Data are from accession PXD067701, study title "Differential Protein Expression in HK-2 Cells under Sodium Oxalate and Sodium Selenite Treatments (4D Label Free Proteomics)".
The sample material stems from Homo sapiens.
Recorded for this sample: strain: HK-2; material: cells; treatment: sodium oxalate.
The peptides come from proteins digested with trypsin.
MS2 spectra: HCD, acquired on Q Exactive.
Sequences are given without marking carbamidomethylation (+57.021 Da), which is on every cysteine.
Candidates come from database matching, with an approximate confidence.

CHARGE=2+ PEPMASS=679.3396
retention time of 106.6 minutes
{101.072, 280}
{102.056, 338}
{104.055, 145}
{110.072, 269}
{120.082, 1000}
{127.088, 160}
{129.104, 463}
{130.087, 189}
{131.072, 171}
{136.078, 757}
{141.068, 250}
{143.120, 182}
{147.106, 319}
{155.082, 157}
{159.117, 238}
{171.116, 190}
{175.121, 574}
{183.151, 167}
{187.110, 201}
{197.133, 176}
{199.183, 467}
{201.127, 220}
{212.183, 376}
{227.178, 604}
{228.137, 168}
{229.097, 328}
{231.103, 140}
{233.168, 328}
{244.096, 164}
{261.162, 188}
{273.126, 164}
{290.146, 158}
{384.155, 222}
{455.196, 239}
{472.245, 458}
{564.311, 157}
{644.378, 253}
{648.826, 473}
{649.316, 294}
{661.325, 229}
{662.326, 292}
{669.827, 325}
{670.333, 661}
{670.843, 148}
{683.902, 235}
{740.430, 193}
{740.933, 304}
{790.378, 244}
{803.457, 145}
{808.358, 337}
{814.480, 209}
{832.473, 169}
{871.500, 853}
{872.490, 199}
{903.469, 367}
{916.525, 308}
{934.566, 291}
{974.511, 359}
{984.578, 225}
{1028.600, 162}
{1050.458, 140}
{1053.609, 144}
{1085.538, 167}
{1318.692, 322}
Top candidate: (+43.01)-PDQALQQMLDR [85%]
Modifications: carbamylation on the N-terminus
Elemental formula: C55H92N18O20S
Calculated mass: 1356.6456 Da
Error: +14.0 ppm
Intensity explained: 21%
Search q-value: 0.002
Protein match: E3 ubiquitin-protein ligase MARCHF5 (MARCHF5, Q9NX47)
Species: Homo sapiens
Measured neutral mass: 1356.665 Da
Assigned peaks: imm(Q) = 101.072, imm(M) = 104.055, b1 = 141.068, y1 = 175.121, y2 = 290.146, b3 = 384.155, b4 = 455.196, y5 = 662.326, p-H2O²⁺ = 670.333, y6 = 790.378, y7 = 903.469, y8 = 974.511, y9-NH3 = 1085.538